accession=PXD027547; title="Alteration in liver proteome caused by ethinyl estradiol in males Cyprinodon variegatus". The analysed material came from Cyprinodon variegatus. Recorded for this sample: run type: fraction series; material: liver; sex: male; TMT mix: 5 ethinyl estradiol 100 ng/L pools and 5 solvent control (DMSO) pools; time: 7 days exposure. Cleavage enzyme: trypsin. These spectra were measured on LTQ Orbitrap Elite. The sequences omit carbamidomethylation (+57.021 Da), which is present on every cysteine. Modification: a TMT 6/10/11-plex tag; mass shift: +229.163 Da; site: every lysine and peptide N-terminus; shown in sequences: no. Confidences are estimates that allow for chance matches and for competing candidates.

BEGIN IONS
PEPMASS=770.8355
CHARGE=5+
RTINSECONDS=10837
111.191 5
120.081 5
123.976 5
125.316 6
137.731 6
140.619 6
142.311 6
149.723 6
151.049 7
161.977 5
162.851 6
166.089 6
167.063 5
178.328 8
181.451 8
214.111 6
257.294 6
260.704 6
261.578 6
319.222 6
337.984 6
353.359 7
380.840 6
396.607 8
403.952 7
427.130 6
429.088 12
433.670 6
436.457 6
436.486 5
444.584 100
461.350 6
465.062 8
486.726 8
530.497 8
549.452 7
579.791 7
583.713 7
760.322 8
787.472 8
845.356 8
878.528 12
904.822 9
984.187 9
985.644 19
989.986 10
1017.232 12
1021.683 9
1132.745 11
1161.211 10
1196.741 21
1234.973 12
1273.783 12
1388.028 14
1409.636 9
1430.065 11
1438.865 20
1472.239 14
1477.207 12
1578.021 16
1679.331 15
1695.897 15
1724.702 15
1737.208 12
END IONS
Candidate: KLIGDPNLEFVAMPALAPPEVQMDPSLAAK, 60%
Peak labels:
mz,ion
120.081,Imm-F
878.528,b12^2
985.644,b5
1196.741,b7
1438.865,b9